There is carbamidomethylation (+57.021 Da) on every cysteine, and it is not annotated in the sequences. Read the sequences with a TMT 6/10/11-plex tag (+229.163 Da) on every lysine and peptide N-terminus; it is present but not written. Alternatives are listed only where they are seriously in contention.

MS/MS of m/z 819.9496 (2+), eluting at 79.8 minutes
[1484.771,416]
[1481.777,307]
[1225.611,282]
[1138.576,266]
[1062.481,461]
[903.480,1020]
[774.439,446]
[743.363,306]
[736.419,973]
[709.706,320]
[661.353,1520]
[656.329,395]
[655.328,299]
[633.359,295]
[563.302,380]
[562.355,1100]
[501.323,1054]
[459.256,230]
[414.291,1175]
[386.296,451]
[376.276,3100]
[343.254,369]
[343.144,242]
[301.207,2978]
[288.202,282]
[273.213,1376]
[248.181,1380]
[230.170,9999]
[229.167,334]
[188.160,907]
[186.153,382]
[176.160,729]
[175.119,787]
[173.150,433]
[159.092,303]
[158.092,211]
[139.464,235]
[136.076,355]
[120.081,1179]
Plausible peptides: {"ALSCLESSWK": 0.99}
Modifications: only the fixed ones; Molecular formula: C67[13C]8H121N15[15N]2O21S; Precursor mass error: -0.4 ppm; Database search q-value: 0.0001; Neutral mass: 1637.885 Da; Stretches of unproven order: none
Assignments: W immonium = 159.092 | whole tag = 230.170 | a1 = 273.213 | b1 = 301.207 | y1 = 376.276 | a2 = 386.296 | b2 = 414.291 | b3 = 501.323 | y2 = 562.355 | a4 = 633.359 | b4 = 661.353 | y4 = 736.419 | b5 = 774.439 | b6 = 903.480 | y7 = 1138.576 | y8 = 1225.611

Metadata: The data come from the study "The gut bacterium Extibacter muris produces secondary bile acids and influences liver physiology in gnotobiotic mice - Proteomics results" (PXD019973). The specimen is from Mus musculus. Sample details: material: liver. Digestion enzyme: trypsin. Measurements were performed with Q Exactive HF as the instrument.